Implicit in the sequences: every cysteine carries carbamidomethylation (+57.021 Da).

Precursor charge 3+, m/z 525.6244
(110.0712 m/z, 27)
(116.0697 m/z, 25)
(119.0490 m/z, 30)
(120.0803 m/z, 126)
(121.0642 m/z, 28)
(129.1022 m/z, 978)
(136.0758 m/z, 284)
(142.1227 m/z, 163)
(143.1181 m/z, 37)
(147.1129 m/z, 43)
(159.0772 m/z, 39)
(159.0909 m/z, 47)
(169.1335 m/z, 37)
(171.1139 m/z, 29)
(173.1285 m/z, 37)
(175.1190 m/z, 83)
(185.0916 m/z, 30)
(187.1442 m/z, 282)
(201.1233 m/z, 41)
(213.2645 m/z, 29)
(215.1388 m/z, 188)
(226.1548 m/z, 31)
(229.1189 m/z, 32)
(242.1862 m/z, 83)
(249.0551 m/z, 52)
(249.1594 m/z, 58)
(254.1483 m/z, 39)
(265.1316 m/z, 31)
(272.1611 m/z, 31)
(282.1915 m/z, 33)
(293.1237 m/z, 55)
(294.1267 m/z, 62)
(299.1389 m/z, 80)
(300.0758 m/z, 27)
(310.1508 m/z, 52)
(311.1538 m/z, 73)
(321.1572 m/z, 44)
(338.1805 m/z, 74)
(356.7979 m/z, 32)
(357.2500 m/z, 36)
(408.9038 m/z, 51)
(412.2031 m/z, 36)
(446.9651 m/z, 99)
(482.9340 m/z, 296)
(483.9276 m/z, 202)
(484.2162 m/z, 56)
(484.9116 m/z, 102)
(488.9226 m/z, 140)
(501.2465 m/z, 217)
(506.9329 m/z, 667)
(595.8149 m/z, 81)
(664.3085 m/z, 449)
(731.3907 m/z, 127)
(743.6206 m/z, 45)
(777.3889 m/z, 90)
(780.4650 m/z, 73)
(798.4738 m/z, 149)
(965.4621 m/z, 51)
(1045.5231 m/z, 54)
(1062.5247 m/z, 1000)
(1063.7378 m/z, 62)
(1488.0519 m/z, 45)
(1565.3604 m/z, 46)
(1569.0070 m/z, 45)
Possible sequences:
  ITGLKPSTIYYYR, 0.99
PTMs: none
Molecular formula: C75H115N17O20
Monoisotopic mass: 1573.8504 Da
Precursor mass error: +0.6 ppm
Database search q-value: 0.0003
Observed mass: 1573.851 Da
Ion assignments:
- 136.0758: Y immonium
- 143.1181: internal GL-CO
- 159.0772: internal TG
- 171.1139: internal GL
- 175.1190: y1
- 185.0916: internal PS
- 187.1442: a2
- 215.1388: b2
- 226.1548: internal KP
- 242.1862: internal LK
- 254.1483: b3-H2O
- 272.1611: b3
- 321.1572: y2-NH3
- 338.1805: y2
- 484.2162: y3-NH3
- 501.2465: y3
- 595.8149: y9^2+
- 664.3085: y4
- 731.3907: y12^2+
- 777.3889: y5
- 780.4650: b8-H2O
- 798.4738: b8
- 965.4621: y7
- 1062.5247: y8

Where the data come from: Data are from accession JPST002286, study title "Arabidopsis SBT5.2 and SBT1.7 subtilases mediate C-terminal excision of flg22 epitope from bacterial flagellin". Sample conditions: organism: Arabidopsis thaliana; strain: Columbia; material: native 2D gel piece of submerged culture medium; genotype: wild type; medium: B5 liquid medium with 1% sucrose; extract: in-gel Lys-C/trypsin digest; in-gel activity: highest active spot. The peptides come from proteins digested with trypsin. The instrument was Q Exactive, and the fragmentation method was HCD.